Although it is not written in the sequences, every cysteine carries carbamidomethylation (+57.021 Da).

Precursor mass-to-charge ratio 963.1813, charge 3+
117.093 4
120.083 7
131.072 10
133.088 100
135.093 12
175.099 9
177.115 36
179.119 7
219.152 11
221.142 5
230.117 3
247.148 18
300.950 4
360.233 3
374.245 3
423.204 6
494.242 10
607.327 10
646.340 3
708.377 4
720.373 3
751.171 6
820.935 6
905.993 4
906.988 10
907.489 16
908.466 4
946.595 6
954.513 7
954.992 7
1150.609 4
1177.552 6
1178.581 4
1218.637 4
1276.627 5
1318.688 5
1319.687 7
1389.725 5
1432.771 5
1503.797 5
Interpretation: FVITQMLNQPLGGVIVNCGSIHSFAGK (confidence 0.90)
Elemental formula: C129H207N35O36S2
Mass error: +11.6 ppm
Explained intensity: 22%
Bond coverage: 7 of 26
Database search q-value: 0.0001
Order not shown by the fragments: F1-V2, T4-Q9, P10-V14, N17-I21, H22-K27
Ions assigned:
y6 646.340
y11 1177.552
y12 1276.627
y13 1389.725
y18(2+) 906.988
b2 247.148
b3 360.233
a2 219.152
imm. F 120.083
y18(2+)+i 907.489

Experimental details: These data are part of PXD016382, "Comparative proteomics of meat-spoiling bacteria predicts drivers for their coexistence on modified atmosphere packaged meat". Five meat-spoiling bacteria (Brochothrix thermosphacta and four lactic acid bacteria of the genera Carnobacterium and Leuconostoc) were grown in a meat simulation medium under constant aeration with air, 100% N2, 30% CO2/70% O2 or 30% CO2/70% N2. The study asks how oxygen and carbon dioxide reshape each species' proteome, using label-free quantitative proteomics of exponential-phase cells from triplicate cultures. Sample details: material: bacterial cells; medium: meat simulation medium; time: exponential growth phase. For digestion, trypsin was used. Spectra from Q Exactive HF-X, fragmentation method HCD.